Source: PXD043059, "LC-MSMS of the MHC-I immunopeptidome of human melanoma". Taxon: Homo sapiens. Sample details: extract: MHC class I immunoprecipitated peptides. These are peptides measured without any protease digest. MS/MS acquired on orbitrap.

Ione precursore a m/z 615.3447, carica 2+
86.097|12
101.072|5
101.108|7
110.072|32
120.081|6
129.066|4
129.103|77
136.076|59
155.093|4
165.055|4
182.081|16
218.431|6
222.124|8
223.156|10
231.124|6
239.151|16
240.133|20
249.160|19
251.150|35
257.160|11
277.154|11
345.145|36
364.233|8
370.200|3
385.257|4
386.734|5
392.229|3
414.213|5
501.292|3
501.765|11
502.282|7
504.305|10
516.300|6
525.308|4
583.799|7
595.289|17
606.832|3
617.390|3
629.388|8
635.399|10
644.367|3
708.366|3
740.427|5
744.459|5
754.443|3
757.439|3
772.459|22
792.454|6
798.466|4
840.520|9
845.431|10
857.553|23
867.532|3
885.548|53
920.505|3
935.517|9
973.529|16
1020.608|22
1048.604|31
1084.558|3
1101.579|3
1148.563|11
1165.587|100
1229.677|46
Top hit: KQKHLHLYY (very high, 99%)
PTMs: none; Chemical formula: C59H88N16O13; Theoretical neutral mass: 1228.6717 Da; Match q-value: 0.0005; Source protein: Vacuolar protein sorting-associated protein 8 homolog (VPS8, Q8N3P4); Position in protein: 394-402; Protein's organism: Homo sapiens; Measured neutral mass: 1228.675 Da; Residues the ladder does not order: none
Matched peaks: 182.08 is y_1, 345.15 is y_2, 595.29 is y_4, 708.37 is y_5, 845.43 is y_6, 973.53 is y_7, 1101.58 is y_8, 257.16 is b_2, 385.26 is b_3, 635.40 is b_5, 772.46 is b_6, 386.73 is b_6++, 885.55 is b_7, 1048.60 is b_8, 1084.56 is y_8-NH3, 239.15 is b_2-H2O, 240.13 is b_2-NH3, 504.31 is b_4-H2O, 617.39 is b_5-H2O, 754.44 is b_6-H2O, 867.53 is b_7-H2O, 516.30 is b_8-NH3++, 101.11 is a_1, 744.46 is a_6, 857.55 is a_7, 1020.61 is a_8, 606.83 is precursor-NH3++, 1229.68 is precursor, 223.16 is internal-HL-CO, 249.16 is internal-LY-CO, 251.15 is internal-HL, 277.15 is internal-LY, 364.23 is internal-LHL, 414.21 is internal-HLY, 501.29 is internal-HLHL, 86.10 is imm. L/I, 101.07 is imm. Q, 110.07 is imm. H, 136.08 is imm. Y